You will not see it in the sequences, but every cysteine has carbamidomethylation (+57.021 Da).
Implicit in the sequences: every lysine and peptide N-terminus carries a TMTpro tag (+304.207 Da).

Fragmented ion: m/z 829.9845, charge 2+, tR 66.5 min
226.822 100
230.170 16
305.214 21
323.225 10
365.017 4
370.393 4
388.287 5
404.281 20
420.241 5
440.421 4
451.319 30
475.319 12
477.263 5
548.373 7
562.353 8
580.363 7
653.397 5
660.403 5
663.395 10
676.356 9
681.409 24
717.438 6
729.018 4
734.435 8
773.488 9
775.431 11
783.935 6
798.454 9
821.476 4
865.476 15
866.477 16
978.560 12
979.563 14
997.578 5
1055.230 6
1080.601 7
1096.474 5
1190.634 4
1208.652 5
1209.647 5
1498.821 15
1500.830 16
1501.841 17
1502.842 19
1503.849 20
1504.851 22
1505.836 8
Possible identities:
- GLSTAMITEK [99%]
Chemical formula: C60[13C]14H129N13[15N]4O22S
Precursor error: -1.5 ppm
Share of listed intensity explained: 35%
Cleavages seen: 8 of 9
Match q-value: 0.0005
Source protein: Alkyl hydroperoxide reductase, subunit F (ahpF, Q6MK91)
Residues: 240-249
Organism: Bdellovibrio bacteriovorus
Precursor neutral mass: 1657.954 Da
Peak annotations:
305.214	cleaved tag
451.319	y1
475.319	b2
562.353	b3
580.363	y2
663.395	b4
681.409	y3
734.435	b5
821.476	p-NH3++
865.476	b6
866.477	b6 isotope
978.560	b7
979.563	b7 isotope
1080.601	y7-NH3
1190.634	b9-H2O
1208.652	b9
1209.647	b9 isotope

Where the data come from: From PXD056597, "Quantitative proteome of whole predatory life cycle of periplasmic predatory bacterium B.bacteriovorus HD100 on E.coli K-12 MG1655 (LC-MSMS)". The biological source of the sample is Bdellovibrio bacteriovorus HD100. The sample: strain: HD100 and K-12 MG1655; material: cell pellet; genotype: wild type; medium: Ca/HEPES buffer. Proteolysis was carried out with trypsin. MS used: Orbitrap Fusion Lumos.